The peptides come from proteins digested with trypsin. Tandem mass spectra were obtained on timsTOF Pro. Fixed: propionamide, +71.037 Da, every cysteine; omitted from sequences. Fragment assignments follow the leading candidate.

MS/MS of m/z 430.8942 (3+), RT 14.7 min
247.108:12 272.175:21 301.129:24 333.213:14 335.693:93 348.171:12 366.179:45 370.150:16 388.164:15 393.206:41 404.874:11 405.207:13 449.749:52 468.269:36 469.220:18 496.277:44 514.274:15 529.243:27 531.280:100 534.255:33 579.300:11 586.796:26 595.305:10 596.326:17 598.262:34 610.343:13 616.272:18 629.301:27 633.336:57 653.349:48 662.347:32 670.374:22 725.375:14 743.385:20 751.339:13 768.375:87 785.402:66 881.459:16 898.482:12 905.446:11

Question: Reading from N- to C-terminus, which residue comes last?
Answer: Arginine [R].

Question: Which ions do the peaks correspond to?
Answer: 272.175 is y2; 670.374 is y6; 335.693 is y6²⁺; 785.402 is y7; 393.206 is y7²⁺; 898.482 is y8; 449.749 is y8²⁺; 531.280 is y9²⁺; 595.305 is y10²⁺; 468.269 is y4-NH3; 596.326 is y5-NH3; 653.349 is y6-NH3; 768.375 is y7-NH3; 881.459 is y8-NH3; 586.796 is y10-NH3²⁺

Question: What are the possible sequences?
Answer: TQYIDGQGRPR
Posterior probability: 0.99

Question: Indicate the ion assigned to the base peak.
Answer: m/z 531.280 is labelled y9²⁺, which refers to the last 9 residues (YIDGQGRPR), charge 2+.

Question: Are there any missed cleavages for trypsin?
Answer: Zero.

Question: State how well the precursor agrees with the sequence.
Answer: Theoretical m/z = 430.8898, thus error = +10.2 ppm.